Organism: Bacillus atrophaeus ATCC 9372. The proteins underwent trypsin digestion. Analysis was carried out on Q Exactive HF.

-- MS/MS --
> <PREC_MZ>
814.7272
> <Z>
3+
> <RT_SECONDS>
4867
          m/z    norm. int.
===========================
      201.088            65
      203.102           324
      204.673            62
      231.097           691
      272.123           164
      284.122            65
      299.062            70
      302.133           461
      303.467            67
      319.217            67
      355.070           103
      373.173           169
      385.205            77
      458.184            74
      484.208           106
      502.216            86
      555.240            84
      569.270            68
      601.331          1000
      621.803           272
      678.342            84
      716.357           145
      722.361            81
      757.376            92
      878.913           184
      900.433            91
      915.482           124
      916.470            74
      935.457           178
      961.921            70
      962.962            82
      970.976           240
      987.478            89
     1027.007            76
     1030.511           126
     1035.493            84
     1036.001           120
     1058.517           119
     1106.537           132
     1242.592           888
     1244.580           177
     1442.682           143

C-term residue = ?
R = arginine.

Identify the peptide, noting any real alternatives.
1. TEAAEALENASLPDDAKDPEISR: very high, 99%

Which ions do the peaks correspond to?
- 601.331: y5
- 1242.592: y11
- 231.097: b2
- 302.133: b3
- 203.102: a2
- 621.803: y11(2+)
- 970.976: y18(2+)
- 878.913: y16(2+)
- 935.457: y17(2+)
- 373.173: b4
- 272.123: int. EAA
- 716.357: y6
- 1106.537: y21(2+)
- 1030.511: y9
- 915.482: y8
- 1036.001: y19(2+)+i
- 484.208: b5-H2O
- 757.376: y14(2+)
- 502.216: b5
- 555.240: b6-H2O
- 678.342: y12(2+)
- 1035.493: y19(2+)
- 385.205: int. AEAL
- 1027.007: y19-NH3(2+)
- 284.122: b3-H2O
- 201.088: int. EA

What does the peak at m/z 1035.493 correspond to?
It is y19(2+) at m/z 1035.493: the last 19 residues (EALENASLPDDAKDPEISR), charge 2+.